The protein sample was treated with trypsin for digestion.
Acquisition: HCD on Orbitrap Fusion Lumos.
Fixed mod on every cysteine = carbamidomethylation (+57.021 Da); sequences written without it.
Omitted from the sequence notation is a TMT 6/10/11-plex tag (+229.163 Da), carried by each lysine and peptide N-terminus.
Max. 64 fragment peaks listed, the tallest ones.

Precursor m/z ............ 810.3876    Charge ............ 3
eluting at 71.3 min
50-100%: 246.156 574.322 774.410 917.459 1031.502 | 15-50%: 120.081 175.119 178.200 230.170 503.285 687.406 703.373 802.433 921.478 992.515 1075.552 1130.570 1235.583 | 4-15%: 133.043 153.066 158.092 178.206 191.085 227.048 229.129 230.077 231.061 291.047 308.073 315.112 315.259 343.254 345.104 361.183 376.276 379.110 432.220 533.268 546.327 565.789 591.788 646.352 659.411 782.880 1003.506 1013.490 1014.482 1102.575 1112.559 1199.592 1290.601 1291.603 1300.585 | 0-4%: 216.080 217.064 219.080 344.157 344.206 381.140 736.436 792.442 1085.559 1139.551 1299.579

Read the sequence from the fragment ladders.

A neutral mass of 2428.141 Da follows from the precursor at m/z 810.3876 with charge 3+.

The y-ion series, read from the C-terminus, with a start of 19.018 (water plus a proton):
y1 175.119: +156.101 = R
y2 246.156: +71.037 = A
y3 361.183: +115.027 = D
y4 432.220: +71.037 = A
y5 533.268: +101.048 = T
y6 646.352: +113.084 = L/I
y7 703.373: +57.021 = G
y8 774.410: +71.037 = A
y9 921.478: +147.068 = F
y10 992.515: +71.037 = A
y11 1139.551: +147.036 = M(+15.99)
y12 1299.579: +160.028 = C(+57.02)
Spacing between the final y ion and MH+: 1129.57 = a stretch of undetermined residues

From a start of one proton (1.007), the b ions read from the N-terminal end:
b1 343.254: +342.247 = L/I with the terminal +229.16
b2 503.285: +160.031 = C(+57.02)
b3 574.322: +71.037 = A
b4 687.406: +113.084 = L/I
b5 802.433: +115.027 = D
b6 917.459: +115.026 = D
b7 1031.502: +114.043 = N
b8 1130.570: +99.068 = V
b9 1290.601: +160.031 = C(+57.02)

Peptide matched to the spectrum: ICALDDNVCM[Oxidation]AFAGLTADAR, computed mass 2428.139 Da. Caveat: nothing in these steps tells L from I.

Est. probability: 99%
Identified fragments: 175.119 is y1; 246.156 is y2; 361.183 is y3; 432.220 is y4; 533.268 is y5; 646.352 is y6; 703.373 is y7; 774.410 is y8; 921.478 is y9; 992.515 is y10; 1139.551 is y11; 1299.579 is y12; 343.254 is b1; 503.285 is b2; 574.322 is b3; 687.406 is b4; 802.433 is b5; 917.459 is b6; 1031.502 is b7; 1130.570 is b8; 1290.601 is b9; 158.092 is y1-NH3; 229.129 is y2-NH3; 344.157 is y3-NH3; 1075.552 is y11-CH4SO; 1235.583 is y12-CH4SO; 1013.490 is b7-H2O; 1014.482 is b7-NH3; 1112.559 is b8-H2O; 315.259 is a1; 546.327 is a3; 659.411 is a4; 1003.506 is a7; 1102.575 is a8; 191.085 is internal-M[Oxidation]A-CO; 219.080 is internal-M[Oxidation]A; 230.077 is internal-DN; 231.061 is internal-DD; 308.073 is internal-CM[Oxidation]; 345.104 is internal-DDN; 379.110 is internal-CM[Oxidation]A; 120.081 is imm. F; 133.043 is imm. C(cam); 230.170 is cleaved tag; 1291.603 is b9 M+1; 1300.585 is y12 M+1